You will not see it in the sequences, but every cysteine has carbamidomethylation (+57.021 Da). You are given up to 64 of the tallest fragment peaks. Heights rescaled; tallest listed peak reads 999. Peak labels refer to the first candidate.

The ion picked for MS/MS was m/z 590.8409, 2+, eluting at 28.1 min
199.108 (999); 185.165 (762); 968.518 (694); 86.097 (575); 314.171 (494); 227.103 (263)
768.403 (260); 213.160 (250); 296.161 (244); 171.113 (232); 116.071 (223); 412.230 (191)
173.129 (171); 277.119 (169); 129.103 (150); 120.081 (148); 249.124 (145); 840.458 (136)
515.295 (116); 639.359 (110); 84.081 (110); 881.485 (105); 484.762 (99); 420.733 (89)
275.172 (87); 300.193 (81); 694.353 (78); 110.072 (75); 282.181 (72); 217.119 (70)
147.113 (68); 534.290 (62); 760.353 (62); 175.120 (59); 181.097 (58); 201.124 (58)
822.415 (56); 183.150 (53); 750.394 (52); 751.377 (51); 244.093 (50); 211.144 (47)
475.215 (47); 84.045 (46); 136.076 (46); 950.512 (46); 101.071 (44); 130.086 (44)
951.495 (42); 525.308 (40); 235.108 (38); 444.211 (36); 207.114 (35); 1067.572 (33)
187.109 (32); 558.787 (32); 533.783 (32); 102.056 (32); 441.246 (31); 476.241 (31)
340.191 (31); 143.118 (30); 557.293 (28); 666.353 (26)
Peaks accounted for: 147.113 is y1+ | 275.172 is y3+ | 412.230 is y4+ | 639.359 is y6+ | 768.403 is y7+ | 881.485 is y8+ | 441.246 is y8++ | 968.518 is y9+ | 484.762 is y9++ | 213.160 is b2+ | 300.193 is b3+ | 129.103 is y1-H2O+ | 130.086 is y1-NH3+ | 201.124 is y2-NH3+ | 750.394 is y7-H2O+ | 751.377 is y7-NH3+ | 950.512 is y9-H2O+ | 951.495 is y9-NH3+ | 282.181 is b3-H2O+ | 185.165 is a2+ | 187.109 is internal-VS | 244.093 is internal-EN | 444.211 is internal-SIEN | 84.045 is imm(E-H2O) | 84.081 is imm(K-NH3) | 86.097 is imm(L/I) | 102.056 is imm(E) | 110.072 is imm(H)
Possible identities:
* LVSIENIHGAK (firm)
PTMs: none
Elemental formula: C52H89N15O16
Calculated mass: 1179.6612 Da
Bonds covered: 7 of 10
Precursor neutral mass: 1179.667 Da
Residues the ladder does not order: L1-V2, N6-I7, G9-A10

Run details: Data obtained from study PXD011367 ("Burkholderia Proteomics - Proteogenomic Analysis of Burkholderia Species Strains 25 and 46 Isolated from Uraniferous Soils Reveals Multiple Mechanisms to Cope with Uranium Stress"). Sample origin: Burkholderia sp. H5.7(2011). Protease used: trypsin. The measurements were made on Q Exactive.